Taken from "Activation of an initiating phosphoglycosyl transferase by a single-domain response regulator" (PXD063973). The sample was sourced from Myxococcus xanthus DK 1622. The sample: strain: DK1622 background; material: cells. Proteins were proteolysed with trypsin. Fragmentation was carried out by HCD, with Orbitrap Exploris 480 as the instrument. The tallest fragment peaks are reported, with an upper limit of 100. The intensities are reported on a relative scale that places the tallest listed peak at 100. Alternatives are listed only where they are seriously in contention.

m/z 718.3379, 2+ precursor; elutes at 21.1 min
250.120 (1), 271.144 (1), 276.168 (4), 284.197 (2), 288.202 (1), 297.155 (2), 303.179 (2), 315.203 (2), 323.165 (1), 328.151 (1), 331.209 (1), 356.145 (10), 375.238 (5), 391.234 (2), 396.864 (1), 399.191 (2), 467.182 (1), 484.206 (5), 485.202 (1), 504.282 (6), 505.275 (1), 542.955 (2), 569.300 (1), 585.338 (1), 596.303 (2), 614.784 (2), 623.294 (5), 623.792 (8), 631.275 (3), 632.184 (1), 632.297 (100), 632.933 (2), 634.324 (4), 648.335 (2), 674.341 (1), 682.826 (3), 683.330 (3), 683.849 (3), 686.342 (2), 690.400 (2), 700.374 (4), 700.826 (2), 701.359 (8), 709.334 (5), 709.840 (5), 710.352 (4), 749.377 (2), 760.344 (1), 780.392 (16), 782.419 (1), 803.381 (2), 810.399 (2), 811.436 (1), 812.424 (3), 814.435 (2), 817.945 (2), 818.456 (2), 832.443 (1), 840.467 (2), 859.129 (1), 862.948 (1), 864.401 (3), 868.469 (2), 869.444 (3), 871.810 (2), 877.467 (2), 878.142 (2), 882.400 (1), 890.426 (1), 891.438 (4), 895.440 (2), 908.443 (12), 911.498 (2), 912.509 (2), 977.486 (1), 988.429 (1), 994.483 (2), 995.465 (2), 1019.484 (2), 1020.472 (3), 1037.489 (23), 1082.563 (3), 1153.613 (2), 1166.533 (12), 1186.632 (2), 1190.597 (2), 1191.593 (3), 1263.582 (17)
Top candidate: ATPEEQFEEVTR
Confidence in the match: 99%
Could also be: none found
Modified residues: none; Molecular formula: C61H94N16O24; Monoisotopic mass: 1434.6627 Da; Bond coverage: 9 of 11; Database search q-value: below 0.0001; Protein: Tyrosine--tRNA ligase (tyrS, Q1D838); Protein positions: 9-20; Taxon: Myxococcus xanthus; Measured neutral mass: 1434.661 Da
Interpreted peaks: y2 = 276.17, internal TPE = 328.15, internal PEE = 356.15, y3 = 375.24, b4 = 399.19, internal PEEQ = 484.21, y4 = 504.28, y10-H2O++ = 623.29, y10-NH3++ = 623.79, internal PEEQF = 631.28, y10++ = 632.30, y11++ = 682.83, y11++ isotope = 683.33, precursor-H2O++ = 709.33, precursor-H2O++ isotope = 709.84, y6 = 780.39, y7-H2O = 890.43, y7-NH3 = 891.44, y7 = 908.44, y8-H2O = 1019.48, y8-NH3 = 1020.47, y8 = 1037.49, y9 = 1166.53, y10 = 1263.58